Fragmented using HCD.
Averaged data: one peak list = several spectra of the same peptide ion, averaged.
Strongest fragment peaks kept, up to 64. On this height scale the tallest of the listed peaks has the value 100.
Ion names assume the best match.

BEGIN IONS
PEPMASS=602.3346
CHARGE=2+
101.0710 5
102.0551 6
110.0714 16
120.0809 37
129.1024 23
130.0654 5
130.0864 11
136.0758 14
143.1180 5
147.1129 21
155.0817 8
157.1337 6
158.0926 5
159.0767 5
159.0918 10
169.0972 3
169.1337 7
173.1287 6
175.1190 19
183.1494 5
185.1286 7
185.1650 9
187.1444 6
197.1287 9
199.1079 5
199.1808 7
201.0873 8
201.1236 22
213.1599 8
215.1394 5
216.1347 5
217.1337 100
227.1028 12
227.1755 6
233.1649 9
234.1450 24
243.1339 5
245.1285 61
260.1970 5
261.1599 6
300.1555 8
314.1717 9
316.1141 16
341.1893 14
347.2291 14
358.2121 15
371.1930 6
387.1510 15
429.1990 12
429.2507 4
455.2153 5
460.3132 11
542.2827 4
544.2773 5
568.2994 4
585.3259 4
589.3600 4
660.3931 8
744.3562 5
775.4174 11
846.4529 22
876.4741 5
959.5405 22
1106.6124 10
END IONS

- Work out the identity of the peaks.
  y1 = 147.1129 | y2 = 234.1450 | y3 = 347.2291 | y4 = 460.3132 | y5 = 589.3600 | y6 = 660.3931 | y7 = 775.4174 | y8 = 846.4529 | y9 = 959.5405 | y10 = 1106.6124 | b2 = 245.1285 | b3 = 358.2121 | b4 = 429.2507 | b5 = 544.2773 | b7 = 744.3562 | y1-H2O = 129.1024 | y1-NH3 = 130.0864 | y2-H2O = 216.1347 | a2 = 217.1337 | LA-CO internal = 157.1337 | LS-CO internal = 173.1287 | LA internal = 185.1286 | LL-CO internal = 199.1808 | AE internal = 201.0873 | LS internal = 201.1236 | EL-CO internal = 215.1394 | LL internal = 227.1755 | FL-CO internal = 233.1649 | EL internal = 243.1339 | FL internal = 261.1599 | LAD internal = 300.1555 | AEL internal = 314.1717 | DAE internal = 316.1141 | LADA internal = 371.1930 | ADAE internal = 387.1510 | DAEL internal = 429.1990 | imm. E = 102.0551 | imm. F = 120.0809

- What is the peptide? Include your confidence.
  PFLADAELLSK
Estimated confidence: confident
Lower-ranked matches: none found